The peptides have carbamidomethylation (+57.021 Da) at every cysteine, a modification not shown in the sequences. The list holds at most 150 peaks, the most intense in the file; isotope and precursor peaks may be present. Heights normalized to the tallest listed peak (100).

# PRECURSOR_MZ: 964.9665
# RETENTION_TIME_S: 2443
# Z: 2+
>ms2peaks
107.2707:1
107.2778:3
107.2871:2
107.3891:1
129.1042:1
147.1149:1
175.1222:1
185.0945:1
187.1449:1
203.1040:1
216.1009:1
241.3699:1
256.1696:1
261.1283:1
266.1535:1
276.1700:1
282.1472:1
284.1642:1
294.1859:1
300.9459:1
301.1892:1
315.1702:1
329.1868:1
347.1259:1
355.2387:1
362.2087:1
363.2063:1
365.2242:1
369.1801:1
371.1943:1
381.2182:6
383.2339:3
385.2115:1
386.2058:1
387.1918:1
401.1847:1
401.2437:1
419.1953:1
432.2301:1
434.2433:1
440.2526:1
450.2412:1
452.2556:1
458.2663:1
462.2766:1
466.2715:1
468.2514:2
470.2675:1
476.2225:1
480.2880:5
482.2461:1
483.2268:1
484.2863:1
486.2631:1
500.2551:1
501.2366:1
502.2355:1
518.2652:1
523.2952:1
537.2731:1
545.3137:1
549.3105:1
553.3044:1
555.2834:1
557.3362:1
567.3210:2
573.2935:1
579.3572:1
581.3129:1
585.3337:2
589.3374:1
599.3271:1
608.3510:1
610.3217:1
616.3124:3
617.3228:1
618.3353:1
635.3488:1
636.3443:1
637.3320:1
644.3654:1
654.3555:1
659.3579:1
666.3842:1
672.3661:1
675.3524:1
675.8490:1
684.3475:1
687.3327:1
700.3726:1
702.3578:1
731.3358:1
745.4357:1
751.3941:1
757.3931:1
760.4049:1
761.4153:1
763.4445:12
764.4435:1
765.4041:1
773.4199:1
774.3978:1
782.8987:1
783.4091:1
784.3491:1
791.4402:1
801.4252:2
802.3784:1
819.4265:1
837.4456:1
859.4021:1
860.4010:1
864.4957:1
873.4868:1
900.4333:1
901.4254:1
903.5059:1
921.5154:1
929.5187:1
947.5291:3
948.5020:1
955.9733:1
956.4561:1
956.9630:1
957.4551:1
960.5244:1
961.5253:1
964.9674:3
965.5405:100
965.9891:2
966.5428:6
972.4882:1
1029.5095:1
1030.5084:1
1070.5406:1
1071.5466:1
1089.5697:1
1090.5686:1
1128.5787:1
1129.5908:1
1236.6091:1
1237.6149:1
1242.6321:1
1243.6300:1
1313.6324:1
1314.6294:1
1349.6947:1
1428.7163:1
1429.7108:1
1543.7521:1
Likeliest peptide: KADADWNVGIQDPNETR 0.90
PTMs: none; Calculated monoisotopic mass: 1927.9024 Da; Cleavages seen: 12 of 16; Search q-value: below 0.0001; Residues the ladder does not order: K1-D3, P13-E15
Assigned peaks: 175.1222: y1 +R, 276.1700: y2 +T, 616.3124: y5 +PNE, 731.3358: y6 +D, 859.4021: y7 +Q, 972.4882: y8 +I, 1029.5095: y9 +G, 1128.5787: y10 +V, 1242.6321: y11 +N, 1428.7163: y12 +W, 315.1702: b3 +KAD, 386.2058: b4 +A, 501.2366: b5 +D, 900.4333: b8 +WNV, 1070.5406: b10 +GI, 1313.6324: b12 +QD, 369.1801: b4-NH3, 483.2268: b5-H2O, 955.9733: parent-H2O^2+, 956.4561: parent-NH3^2+, 964.9674: parent^2+, 502.2355: b5 iso1, 860.4010: y7 iso1, 956.9630: parent-NH3^2+ iso1, 1030.5084: y9 iso1, 1071.5466: b10 iso1, 1129.5908: y10 iso1, 1243.6300: y11 iso1, 1314.6294: b12 iso1, 1429.7108: y12 iso1

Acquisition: Conditions of this sample: material: bacterial cells; medium: meat simulation medium; time: exponential growth phase. The peptides come from proteins digested with trypsin. Acquired on Q Exactive HF-X with HCD.